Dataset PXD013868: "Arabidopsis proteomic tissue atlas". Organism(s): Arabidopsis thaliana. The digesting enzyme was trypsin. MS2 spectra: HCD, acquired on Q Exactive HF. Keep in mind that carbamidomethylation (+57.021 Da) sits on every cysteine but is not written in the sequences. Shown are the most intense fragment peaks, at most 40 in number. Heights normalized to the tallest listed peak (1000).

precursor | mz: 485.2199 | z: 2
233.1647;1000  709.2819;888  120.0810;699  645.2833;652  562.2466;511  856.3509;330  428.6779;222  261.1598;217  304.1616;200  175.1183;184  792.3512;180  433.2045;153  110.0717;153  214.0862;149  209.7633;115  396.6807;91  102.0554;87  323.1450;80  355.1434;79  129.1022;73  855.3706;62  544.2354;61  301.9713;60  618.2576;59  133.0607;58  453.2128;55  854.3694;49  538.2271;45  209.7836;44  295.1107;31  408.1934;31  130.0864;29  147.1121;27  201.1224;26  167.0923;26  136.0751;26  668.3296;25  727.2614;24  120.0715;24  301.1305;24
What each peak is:
- imm(E), 102.0554
- imm(F), 120.0810
- y1, 175.1183
- a2, 233.1647
- b2, 261.1598
- int FM[+15.9949], 295.1107
- y2, 304.1616
- y5-CH4SO++, 323.1450
- y5++, 355.1434
- y6-CH4SO++, 396.6807
- b3, 408.1934
- y6++, 428.6779
- y3, 433.2045
- y4-H2O, 544.2354
- y4, 562.2466
- y5-CH4SO, 645.2833
- y5, 709.2819
- y6-CH4SO, 792.3512
- y6, 856.3509
Best hit: LFM[+15.9949]EEER
Reliability: 99%
Other contenders: -
Modified residues: oxidation on M3
Molecular formula: C41H64N10O15S
Cleavages seen: 6 of 6
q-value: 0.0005
Precursor neutral mass: 968.425 Da
Order not shown by the fragments: none